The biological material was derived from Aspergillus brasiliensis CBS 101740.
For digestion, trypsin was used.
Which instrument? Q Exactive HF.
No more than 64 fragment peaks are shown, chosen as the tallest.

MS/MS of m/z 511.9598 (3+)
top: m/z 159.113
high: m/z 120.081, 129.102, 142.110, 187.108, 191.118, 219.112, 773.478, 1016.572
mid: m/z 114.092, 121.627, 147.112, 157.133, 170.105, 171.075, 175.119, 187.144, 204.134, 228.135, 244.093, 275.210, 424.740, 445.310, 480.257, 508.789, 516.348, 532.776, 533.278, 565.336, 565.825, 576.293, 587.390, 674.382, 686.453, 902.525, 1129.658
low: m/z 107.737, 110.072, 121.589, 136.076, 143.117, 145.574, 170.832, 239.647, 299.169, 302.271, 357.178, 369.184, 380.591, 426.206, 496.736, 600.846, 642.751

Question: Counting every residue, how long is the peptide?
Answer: Length: 15 residues.

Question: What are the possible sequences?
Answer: {"SVFALNESVAAGLKK": 0.99}

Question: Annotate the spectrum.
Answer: 120.08 -> Imm-F, 129.10 -> y(1)-18, 147.11 -> y(1), 159.11 -> a(2), 187.11 -> b(2), 191.12 -> int. FA-28, 219.11 -> int. FA, 228.14 -> int. LN, 244.09 -> int. NE, 275.21 -> y(2), 299.17 -> int. ALN, 357.18 -> int. LNE, 445.31 -> y(4), 508.79 -> y(10)^2+, 516.35 -> y(5), 565.34 -> y(11)^2+, 587.39 -> y(6), 600.85 -> y(12)^2+, 674.38 -> y(13)^2+, 686.45 -> y(7), 773.48 -> y(8), 902.53 -> y(9), 1016.57 -> y(10), 1129.66 -> y(11)

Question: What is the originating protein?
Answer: Aminopeptidase (ASPBRDRAFT_45582, A0A1L9UCC8), residues 722 to 736.

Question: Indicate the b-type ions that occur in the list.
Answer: b2.